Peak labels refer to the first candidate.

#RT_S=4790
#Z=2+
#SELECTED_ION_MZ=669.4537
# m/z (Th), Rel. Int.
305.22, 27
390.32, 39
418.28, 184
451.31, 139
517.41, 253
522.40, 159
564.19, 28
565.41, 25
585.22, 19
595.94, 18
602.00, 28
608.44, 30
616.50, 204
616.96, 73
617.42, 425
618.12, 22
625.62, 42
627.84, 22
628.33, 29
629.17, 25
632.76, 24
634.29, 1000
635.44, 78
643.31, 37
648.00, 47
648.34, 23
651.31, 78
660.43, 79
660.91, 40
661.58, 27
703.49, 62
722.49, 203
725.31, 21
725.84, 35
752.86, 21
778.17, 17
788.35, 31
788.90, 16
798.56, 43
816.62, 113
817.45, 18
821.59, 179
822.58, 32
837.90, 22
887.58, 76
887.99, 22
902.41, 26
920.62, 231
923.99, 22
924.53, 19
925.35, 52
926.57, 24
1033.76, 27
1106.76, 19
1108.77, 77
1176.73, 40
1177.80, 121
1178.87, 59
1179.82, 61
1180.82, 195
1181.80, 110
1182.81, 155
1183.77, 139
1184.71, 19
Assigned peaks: y1 +K(+304.21) at 451.31; y2 +A at 522.40; y3 +L at 635.44; y4 +S at 722.49; y5 +V at 821.59; y6 +V at 920.62; b1 +(+304.21)-L at 418.28; b2 +V at 517.41; b3 +V at 616.50; b4 +S at 703.49; b5 +L at 816.62; b6 +A at 887.58; y3-H2O at 617.42; b5-H2O at 798.56; a1 at 390.32; precursor-H2O++ at 660.43; b5 isotope at 817.45; y5 isotope at 822.58
Rank 1: (+304.21)-LVVSLAK(+304.21) (high, 99%)
Modifications: a TMTpro tag on the N-terminus and a TMTpro tag on K7
Calculated monoisotopic mass: 1336.8939 Da
Mass error: -0.8 ppm
Cleavages seen: 6 of 6
Organism: Streptomyces formicae
Order not fixed by the main ion series: none

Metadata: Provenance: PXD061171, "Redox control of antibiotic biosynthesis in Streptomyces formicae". The material is from Streptomyces formicae. Biomass from SFM agar (5 days, cellophane) lysed in SDS, chloroform/methanol precipitation, trypsin digestion in SDC, TMT16plex labelling, pooled, high-pH reversed-phase fractionation, LC-MS/MS on Orbitrap Eclipse. Sample conditions: material: whole-cell biomass; medium: SFM agar; time: 5 days growth. Protein cleavage by trypsin. Mass spectrometer: Orbitrap Eclipse. Fragmentation method: CID. Low-resolution MS/MS; allow 0.5 m/z on fragment masses.